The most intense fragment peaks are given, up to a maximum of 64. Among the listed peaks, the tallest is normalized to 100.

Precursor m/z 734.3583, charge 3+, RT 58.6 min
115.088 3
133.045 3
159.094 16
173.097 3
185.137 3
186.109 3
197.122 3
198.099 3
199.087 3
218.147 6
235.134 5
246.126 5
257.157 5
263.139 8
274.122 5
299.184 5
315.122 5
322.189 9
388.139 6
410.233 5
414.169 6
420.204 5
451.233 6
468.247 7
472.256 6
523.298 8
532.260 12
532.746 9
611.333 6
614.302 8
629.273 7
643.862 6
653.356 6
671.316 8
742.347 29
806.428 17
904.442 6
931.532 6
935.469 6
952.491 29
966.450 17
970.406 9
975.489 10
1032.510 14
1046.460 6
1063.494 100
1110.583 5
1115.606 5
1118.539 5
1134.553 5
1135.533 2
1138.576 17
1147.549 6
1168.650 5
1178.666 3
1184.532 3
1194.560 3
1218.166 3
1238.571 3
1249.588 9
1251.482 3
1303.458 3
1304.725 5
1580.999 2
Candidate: LPTC(cam)AAQPLWPC(cam)GGQIEFR
Chance of being right: 0.90
Theoretical neutral mass: 2200.0558 Da
Precursor error: -1.2 ppm
Matched intensity: 55%
Bond coverage: 8 of 18
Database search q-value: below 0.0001
Observed mass: 2200.053 Da
Order taken from the database: L1-A6, P8-L9, G13-I16, F18-R19
Identified fragments: 133.045 [imm. C(cam)]; 159.094 [imm. W]; 322.189 [y2]; 451.233 [y3]; 532.260 [y9^2]; 614.302 [b6]; 629.273 [PTC(cam)AAQ internal]; 742.347 [b7]; 806.428 [y7]; 935.469 [b9-17]; 952.491 [b9]; 966.450 [y8]; 1046.460 [y9-17]; 1063.494 [y9]; 1110.583 [a10]; 1138.576 [b10]; 1249.588 [y10]

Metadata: Digest: trypsin.